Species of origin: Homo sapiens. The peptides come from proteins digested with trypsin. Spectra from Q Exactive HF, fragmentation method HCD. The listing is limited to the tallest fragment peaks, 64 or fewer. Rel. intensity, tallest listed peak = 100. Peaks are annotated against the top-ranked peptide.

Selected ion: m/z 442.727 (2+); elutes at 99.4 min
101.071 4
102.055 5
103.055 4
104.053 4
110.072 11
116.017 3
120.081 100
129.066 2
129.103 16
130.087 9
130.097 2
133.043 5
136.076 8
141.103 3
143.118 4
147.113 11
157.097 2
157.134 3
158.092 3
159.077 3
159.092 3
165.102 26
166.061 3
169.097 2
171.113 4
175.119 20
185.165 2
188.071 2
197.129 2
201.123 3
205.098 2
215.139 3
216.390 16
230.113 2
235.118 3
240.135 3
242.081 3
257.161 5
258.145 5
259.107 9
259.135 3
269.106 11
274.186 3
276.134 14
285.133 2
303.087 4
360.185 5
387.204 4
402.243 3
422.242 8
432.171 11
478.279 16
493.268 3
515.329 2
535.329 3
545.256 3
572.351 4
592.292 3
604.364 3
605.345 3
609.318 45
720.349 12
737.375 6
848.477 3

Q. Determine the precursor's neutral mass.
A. First m/z − 1.00728, then × 2: 883.439 Da.

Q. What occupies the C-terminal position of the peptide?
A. The residue is arginine (R).

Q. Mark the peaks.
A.
175.119: y1
274.186: y2
478.279: y4
609.318: y5
737.375: y6
276.134: b2
158.092: y1-NH3
257.161: y2-NH3
592.292: y5-NH3
720.349: y6-NH3
259.107: b2-NH3
205.098: GF internal
101.071: imm Q
104.053: imm M
120.081: imm F

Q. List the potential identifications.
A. FQMGFVR (99%)